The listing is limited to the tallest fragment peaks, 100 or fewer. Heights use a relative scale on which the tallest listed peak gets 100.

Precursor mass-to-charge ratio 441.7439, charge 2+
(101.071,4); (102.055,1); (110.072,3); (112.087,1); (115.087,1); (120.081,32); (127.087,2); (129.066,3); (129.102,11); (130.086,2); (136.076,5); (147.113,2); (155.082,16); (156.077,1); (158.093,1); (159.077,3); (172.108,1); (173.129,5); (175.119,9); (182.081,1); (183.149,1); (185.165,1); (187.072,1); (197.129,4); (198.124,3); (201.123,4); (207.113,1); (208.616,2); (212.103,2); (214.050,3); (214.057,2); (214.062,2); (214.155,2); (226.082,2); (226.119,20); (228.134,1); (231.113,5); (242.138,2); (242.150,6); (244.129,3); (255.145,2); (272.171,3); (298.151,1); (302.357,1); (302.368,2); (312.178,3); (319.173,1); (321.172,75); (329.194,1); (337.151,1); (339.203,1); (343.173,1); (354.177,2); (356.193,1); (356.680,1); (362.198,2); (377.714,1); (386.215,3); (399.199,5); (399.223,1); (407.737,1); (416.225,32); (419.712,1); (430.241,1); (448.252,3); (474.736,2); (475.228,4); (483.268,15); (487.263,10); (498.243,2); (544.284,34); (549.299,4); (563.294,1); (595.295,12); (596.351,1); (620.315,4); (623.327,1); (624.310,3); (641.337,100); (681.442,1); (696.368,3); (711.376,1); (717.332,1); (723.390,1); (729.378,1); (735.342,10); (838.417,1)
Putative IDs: {"GAIPGAPGSR": "confident"}
Modified residues: none
Mass error: +1.5 ppm
Intensity explained: 61%
Bond coverage: 7 of 9
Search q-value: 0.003
Protein match: Large ribosomal subunit protein uL3 (rplC, Q5ZYP3)
Residues: 193-202
Taxon: Legionella pneumophila
Neutral mass: 881.473 Da
Peaks accounted for: 641.337 is y7+ | 321.172 is y7++ | 544.284 is y6+ | 416.225 is y4+ | 226.119 is internal PGA | 155.082 is internal PG | 487.263 is y5+ | 175.119 is y1+ | 242.150 is b3+ | 399.199 is y4-NH3+ | 101.071 is a2+ | 129.066 is b2+ | 624.310 is y7-NH3+ | 127.087 is internal PG-CO | 214.155 is a3+ | 377.714 is y8++ | 319.173 is y3+ | 158.093 is y1-NH3+ | 339.203 is b4+ | 623.327 is y7-H2O+ | 112.087 is immonium R-NH3
Probable second peptide in the scan: KDKIEDLPNPR, 3+, precursor 442.25. Ions: 244.129 is b2+ | 272.171 is y2+ | 386.215 is y3+ | 483.268 is y4+ | 596.351 is y5+ | 711.376 is y6+ | 729.378 is b6+

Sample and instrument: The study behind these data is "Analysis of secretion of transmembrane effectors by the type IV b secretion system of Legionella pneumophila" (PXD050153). Organism of origin: Legionella pneumophila. The protease here was trypsin. The spectra come from Q Exactive, and fragmentation was by HCD.